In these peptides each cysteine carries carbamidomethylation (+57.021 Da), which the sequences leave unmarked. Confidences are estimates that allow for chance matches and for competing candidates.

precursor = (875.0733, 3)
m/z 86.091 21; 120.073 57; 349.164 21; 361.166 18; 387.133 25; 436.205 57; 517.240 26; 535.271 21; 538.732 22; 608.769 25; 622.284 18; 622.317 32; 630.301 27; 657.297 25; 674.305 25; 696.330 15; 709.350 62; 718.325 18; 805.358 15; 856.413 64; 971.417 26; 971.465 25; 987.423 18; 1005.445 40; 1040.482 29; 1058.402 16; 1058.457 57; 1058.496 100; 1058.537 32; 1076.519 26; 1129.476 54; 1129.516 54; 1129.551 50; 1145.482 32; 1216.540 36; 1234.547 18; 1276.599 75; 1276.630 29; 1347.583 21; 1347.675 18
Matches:
1. ASTQELEDMASALFASDFSSVSSDK: 90%
Molecular formula: C110H171N27O45S; Mass error: +12.9 ppm; Share of listed intensity explained: 34%; Bonds covered: 10 of 24; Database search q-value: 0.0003; Taxon: Escherichia coli; Precursor neutral mass: 2622.198 Da
Ions assigned:
436.205 → y4
535.271 → y5
709.350 → y7
856.413 → y8
971.417 → y9
1058.457 → y10
1129.516 → y11
630.301 → b6
1234.547 → b12
1347.583 → b13
987.423 → b9-H2O
1145.482 → b11-H2O

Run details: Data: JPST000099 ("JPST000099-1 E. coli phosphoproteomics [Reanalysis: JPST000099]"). This sample is of Escherichia coli origin. The peptides result from digestion with trypsin. For these measurements the instrument was TripleTOF 5600.